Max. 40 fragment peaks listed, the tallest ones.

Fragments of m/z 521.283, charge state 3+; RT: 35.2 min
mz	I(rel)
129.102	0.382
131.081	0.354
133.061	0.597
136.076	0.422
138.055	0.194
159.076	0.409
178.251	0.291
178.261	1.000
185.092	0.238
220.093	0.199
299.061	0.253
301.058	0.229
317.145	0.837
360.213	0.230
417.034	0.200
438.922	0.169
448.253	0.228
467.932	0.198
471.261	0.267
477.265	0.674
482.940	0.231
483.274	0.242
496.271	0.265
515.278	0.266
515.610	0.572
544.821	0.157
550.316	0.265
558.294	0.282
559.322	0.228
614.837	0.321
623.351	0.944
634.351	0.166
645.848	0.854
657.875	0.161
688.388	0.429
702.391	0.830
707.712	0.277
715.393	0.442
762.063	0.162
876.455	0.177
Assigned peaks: y2 +GG = 133.061; y3 +S = 220.093; y4 +P = 317.145; y12^2 = 688.388; y13^3 +A = 482.940; b7 = 876.455; b9^2 +KI = 559.322; b10^2 +Q = 623.351; b12^2 +PS = 715.393; b9-H2O^2 = 550.316; b10-NH3^2 = 614.837; a2 = 159.076; prec-H2O^3 = 515.278; prec-NH3^3 = 515.610; int(PS) = 185.092; immonium Y = 136.076; y13^3+i = 483.274
Sequences that fit: {"DAKRYIEKIQPSGG": "99%"}
Modifications: none; Elemental formula: C68H112N20O22; Calculated monoisotopic mass: 1560.8260 Da; Matched intensity: 47%; Bond coverage: 7 of 13; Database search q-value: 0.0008; Protein match: Inter-alpha-trypsin inhibitor heavy chain H2 (ITIH2, P19823); Residues: 372-385; Protein's organism: Homo sapiens; Stretches of unproven order: K3-E7, K8-I9

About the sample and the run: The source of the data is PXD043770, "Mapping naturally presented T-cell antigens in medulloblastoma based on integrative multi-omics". The sample was sourced from Homo sapiens. Recorded for this sample: material: brain tumor tissue; clinical group: medulloblastoma; extract: HLA class II immunoprecipitation (Tü39 and L243). These peptides were analyzed without prior protease digestion. The mass spectrometer used was Orbitrap Fusion Lumos, with HCD as the fragmentation method.